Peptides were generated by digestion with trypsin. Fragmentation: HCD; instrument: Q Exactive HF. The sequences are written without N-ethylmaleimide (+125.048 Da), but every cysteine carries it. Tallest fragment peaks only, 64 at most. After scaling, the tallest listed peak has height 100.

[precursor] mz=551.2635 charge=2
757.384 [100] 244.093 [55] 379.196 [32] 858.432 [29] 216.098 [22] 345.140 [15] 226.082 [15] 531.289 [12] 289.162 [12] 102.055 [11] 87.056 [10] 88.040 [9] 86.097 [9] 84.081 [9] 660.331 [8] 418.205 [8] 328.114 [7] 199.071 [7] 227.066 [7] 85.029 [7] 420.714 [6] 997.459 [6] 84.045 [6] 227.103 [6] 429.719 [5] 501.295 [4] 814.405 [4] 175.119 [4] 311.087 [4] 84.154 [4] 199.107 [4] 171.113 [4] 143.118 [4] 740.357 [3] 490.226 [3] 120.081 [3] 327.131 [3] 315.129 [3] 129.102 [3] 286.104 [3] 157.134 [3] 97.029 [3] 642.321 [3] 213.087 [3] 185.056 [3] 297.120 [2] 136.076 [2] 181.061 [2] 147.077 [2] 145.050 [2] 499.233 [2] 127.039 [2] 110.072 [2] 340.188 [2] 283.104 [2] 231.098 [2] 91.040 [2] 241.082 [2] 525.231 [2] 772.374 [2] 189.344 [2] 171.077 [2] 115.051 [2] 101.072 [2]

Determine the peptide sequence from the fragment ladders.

The neutral mass calculated from the precursor m/z 551.2635 and charge 2+ is 1100.512 Da.

The y-ion series, read from the C-terminus, with a start of 19.018 (water plus a proton):
y1 175.119: +156.101 = R
y2 289.162: +114.043 = N
y3 418.205: +129.043 = E
y4 531.289: +113.084 = L/I
y5 660.331: +129.042 = E
y6 757.384: +97.053 = P
y7 858.432: +101.048 = T
From the final y ion to the full peptide (MH+): 243.09 = a gap (could be D + Q, or E + N, or G + W, in either order)

b ions, from the N-terminus, starting at a proton (1.007):
b2 244.093: +243.086 = a gap (could be D + Q, or E + N, or G + W, in either order)
b3 345.140: +101.047 = T

So far the sequence reads (243.086 Da)TPELENR, with masses in place of the unread parts. Mass does not tell L from I, so L stands for either.

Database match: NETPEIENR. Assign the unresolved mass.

243.086 Da is NE, whose residues add up to 243.086.
Calculated mass 1100.510 Da; observed 1100.512 Da.

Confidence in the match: high, 99%
Fragment assignments: 757.38 [y6], 244.09 [b2], 379.20 [y6++], 858.43 [y7], 216.10 [a2], 345.14 [b3], 226.08 [b2-H2O], 531.29 [y4], 289.16 [y2], 102.06 [imm E], 87.06 [a1], 86.10 [imm L/I], 660.33 [y5], 418.21 [y3], 328.11 [b3-NH3], 227.07 [b2-NH3], 420.71 [y7-H2O++], 84.05 [imm E-H2O], 227.10 [int PE], 429.72 [y7++], 175.12 [y1], 199.11 [int TP], 171.11 [int TP-CO], 740.36 [y6-NH3], 327.13 [b3-H2O], 642.32 [y5-H2O], 213.09 [int ET-H2O], 340.19 [int PEI], 231.10 [int ET]